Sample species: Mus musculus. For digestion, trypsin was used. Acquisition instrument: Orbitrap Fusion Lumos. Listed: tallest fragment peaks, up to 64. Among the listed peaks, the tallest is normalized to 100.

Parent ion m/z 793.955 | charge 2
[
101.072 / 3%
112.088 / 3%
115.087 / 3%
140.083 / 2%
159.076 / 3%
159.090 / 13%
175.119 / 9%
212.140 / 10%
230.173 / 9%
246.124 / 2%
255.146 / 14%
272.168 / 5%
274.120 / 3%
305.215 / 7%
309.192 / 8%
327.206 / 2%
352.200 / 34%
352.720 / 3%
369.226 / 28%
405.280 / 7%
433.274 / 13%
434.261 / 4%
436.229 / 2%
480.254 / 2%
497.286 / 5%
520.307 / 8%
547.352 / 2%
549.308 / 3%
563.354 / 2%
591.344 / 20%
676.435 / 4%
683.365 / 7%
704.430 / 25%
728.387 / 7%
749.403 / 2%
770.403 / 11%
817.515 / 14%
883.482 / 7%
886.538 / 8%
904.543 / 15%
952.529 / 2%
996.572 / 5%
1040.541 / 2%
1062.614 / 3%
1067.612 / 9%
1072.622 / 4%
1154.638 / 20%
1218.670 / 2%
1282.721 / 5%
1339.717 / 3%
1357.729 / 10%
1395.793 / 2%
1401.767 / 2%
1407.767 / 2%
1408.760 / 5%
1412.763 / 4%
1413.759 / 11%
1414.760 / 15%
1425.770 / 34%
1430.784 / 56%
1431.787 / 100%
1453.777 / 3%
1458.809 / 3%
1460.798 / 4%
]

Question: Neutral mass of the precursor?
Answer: Taking the proton mass 1.00728 off the m/z and then multiplying by 2 gives 1585.895 Da.

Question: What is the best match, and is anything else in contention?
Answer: (tmtpro)-QSALISWQPPR (prob. 0.99)

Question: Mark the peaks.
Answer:
m/z 175.119: y1 +R
m/z 369.226: y3 +PP
m/z 497.286: y4 +Q
m/z 683.365: y5 +W
m/z 770.403: y6 +S
m/z 883.482: y7 +I
m/z 996.572: y8 +L
m/z 1067.612: y9 +A
m/z 1154.638: y10 +S
m/z 433.274: b1 +(tmtpro)-Q
m/z 520.307: b2 +S
m/z 591.344: b3 +A
m/z 704.430: b4 +L
m/z 817.515: b5 +I
m/z 904.543: b6 +S
m/z 255.146: y2-NH3
m/z 352.200: y3-NH3
m/z 480.254: y4-NH3
m/z 886.538: b6-H2O
m/z 1072.622: b7-H2O
m/z 405.280: a1
m/z 563.354: a3
m/z 676.435: a4
m/z 159.076: int. SA
m/z 246.124: int. SW-CO
m/z 274.120: int. SW
m/z 101.072: imm Q
m/z 112.088: imm R-NH3
m/z 159.090: imm W
m/z 305.215: cleaved tag

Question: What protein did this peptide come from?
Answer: Tenascin-R (Tnr, Q8BYI9), residues 1055 to 1065.

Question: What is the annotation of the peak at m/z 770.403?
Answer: At m/z 770.403: y6, corresponding to the last 6 residues (SWQPPR), charge 1+.